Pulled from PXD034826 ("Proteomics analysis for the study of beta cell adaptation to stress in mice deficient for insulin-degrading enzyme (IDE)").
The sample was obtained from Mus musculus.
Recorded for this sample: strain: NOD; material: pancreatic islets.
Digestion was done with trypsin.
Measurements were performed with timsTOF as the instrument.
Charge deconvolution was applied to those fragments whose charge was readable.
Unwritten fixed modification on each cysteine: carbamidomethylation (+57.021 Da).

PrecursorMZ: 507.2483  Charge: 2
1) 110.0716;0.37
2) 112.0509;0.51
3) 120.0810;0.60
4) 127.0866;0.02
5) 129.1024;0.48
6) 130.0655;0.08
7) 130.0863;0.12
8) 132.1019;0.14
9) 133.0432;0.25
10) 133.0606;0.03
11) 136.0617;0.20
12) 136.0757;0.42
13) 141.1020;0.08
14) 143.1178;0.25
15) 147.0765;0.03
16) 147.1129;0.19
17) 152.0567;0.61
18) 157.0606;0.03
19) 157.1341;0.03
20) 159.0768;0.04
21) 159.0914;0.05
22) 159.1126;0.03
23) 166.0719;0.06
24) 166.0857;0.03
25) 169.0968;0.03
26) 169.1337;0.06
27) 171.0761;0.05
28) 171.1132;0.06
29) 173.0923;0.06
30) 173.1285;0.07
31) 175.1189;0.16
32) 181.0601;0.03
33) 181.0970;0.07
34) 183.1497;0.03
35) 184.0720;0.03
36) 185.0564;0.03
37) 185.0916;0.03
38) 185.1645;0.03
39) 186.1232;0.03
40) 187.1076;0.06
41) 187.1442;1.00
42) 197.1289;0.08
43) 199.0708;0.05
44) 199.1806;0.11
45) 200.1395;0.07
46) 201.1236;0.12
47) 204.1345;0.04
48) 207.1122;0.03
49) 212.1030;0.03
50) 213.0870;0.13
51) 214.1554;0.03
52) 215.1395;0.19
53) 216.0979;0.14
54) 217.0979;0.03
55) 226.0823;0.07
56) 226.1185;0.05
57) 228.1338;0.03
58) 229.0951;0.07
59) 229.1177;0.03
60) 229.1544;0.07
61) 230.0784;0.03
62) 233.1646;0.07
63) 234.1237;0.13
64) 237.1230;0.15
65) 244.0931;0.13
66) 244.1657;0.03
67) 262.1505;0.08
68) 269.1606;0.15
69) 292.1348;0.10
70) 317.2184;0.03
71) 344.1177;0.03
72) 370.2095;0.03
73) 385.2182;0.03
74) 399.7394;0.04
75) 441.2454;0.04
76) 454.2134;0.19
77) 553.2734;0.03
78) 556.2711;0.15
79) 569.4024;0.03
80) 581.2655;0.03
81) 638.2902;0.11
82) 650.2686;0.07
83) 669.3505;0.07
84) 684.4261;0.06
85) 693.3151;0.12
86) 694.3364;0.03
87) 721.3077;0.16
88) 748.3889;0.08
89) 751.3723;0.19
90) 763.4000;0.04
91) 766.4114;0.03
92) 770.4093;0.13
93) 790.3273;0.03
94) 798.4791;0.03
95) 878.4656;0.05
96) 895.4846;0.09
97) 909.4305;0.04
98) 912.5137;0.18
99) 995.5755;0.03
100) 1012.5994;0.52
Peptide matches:
  NETLDATHL - 90%
Mods: none | Formula: C42H68N12O17 | Calculated monoisotopic mass: 1012.4825 Da | Share of listed intensity explained: 12% | Taxon: Mus musculus | Order not fixed by the main ion series: N1-E2
Labelled peaks: immonium H = 110.0716, y2 = 269.1606, y5 = 556.2711, a2 = 216.0979, y1 = 132.1019, y7 = 770.4093, b2 = 244.0931, b2-H2O = 226.0823, y6 = 669.3505, y4 = 441.2454, y3 = 370.2095